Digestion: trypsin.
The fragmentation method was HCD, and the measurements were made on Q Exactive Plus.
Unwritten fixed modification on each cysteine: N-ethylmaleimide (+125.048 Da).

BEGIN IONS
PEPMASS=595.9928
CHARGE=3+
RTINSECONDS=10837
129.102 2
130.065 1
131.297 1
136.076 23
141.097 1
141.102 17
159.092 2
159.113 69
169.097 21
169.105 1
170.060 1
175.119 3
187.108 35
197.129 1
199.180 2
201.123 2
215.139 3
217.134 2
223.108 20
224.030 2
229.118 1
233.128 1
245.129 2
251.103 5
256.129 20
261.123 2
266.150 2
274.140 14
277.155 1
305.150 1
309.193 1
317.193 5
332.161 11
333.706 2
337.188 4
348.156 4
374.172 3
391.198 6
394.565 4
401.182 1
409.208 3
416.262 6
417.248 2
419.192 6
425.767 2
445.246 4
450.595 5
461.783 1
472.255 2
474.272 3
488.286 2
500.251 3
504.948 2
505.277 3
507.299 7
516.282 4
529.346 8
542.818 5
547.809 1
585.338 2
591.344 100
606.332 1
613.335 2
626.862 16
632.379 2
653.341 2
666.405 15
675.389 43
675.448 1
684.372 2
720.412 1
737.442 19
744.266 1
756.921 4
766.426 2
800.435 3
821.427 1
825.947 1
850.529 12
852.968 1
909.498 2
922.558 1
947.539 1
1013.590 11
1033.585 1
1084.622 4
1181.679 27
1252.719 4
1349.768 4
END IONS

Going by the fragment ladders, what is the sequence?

For precursor m/z 595.9928 and charge 3+: neutral mass 1784.957 Da.

y fragments, read from the C-terminus, starting with one water and one proton (19.018):
y1 175.119: +156.101 = R
y3 317.193: +142.074 = a gap consistent with A + A
y4 416.262: +99.069 = V
y5 529.346: +113.084 = L/I
y6 666.405: +137.059 = H
y7 737.442: +71.037 = A
y8 850.529: +113.087 = L/I
y9 1013.590: +163.061 = Y
y10 1084.622: +71.032 = A
y11 1181.679: +97.057 = P
y12 1252.719: +71.040 = A
y13 1349.768: +97.049 = P
Gap between the last y ion and the whole peptide (MH+): 436.20 = a stretch that the mass alone does not identify

b ladder, starting at 1.007 for a proton, read from the N-terminus:
b2 187.108: +186.101 = a gap (could be S + V, in either order)
b3 274.140: +87.032 = S

b 274.140 plus y 1349.768 differs from the neutral mass plus two protons by 163.06 = Y

From these steps alone: <gap 186.101>SYPAPAYLAHLV<gap 142.074>R. Read L as L or I.

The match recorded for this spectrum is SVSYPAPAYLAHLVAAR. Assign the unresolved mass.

186.101: SV, 186.100 by calculation
142.074: AA, 142.074 by calculation
Its calculated mass is 1784.957 Da, and the precursor gives 1784.957.

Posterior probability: 0.99
Peak labels: 136.076 = imm(Y), 159.113 = a2, 169.097 = b2-H2O, 175.119 = y1, 187.108 = b2, 223.108 = int(SY-CO), 233.128 = int(YP-CO), 251.103 = int(SY), 256.129 = b3-H2O, 261.123 = int(YP), 266.150 = int(PAP), 274.140 = b3, 277.155 = int(YL), 317.193 = y3, 332.161 = int(YPA), 333.706 = y6²⁺, 337.188 = int(PAPA), 348.156 = int(SYP), 416.262 = y4, 419.192 = b4-H2O, 425.767 = y8²⁺, 445.246 = int(PAYL), 500.251 = int(PAPAY), 504.948 = y14³⁺, 507.299 = y9²⁺, 516.282 = int(PAYLA), 529.346 = y5, 542.818 = y10²⁺, 591.344 = y11²⁺, 613.335 = int(PAPAYL), 626.862 = y12²⁺, 653.341 = int(PAYLAH), 666.405 = y6, 675.389 = y13²⁺, 720.412 = y7-NH3, 737.442 = y7, 756.921 = y14²⁺, 800.435 = y15²⁺, 850.529 = y8, 1013.590 = y9, 1084.622 = y10, 1181.679 = y11, 1252.719 = y12, 1349.768 = y13